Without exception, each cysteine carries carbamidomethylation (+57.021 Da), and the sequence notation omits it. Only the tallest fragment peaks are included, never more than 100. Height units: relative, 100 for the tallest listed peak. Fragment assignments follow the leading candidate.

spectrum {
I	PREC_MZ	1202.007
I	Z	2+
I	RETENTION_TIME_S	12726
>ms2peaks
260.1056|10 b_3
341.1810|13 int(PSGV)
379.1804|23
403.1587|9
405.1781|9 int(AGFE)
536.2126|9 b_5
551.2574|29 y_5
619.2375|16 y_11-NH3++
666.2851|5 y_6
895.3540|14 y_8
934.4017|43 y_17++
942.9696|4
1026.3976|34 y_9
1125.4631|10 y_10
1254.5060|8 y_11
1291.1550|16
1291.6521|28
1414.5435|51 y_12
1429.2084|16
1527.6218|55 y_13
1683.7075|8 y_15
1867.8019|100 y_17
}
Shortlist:
#1 MAGFEPSGVICEVMNDDGTM(ox)AR (prob. 70%)
#2 MAGFEPSGVICEVMNDDGTMSR (prob. 15%)

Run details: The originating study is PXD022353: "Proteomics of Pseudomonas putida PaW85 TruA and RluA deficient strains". The material is from Pseudomonas putida KT2440. Experimental condition: strain: PaW85 (KT2440 isogenic); material: whole cells; genotype: truA deletion; medium: M9 glucose + casamino acids; time: mid-log phase. Peptides were produced with trypsin as the protease. Mass spectrometer used: LTQ Orbitrap XL.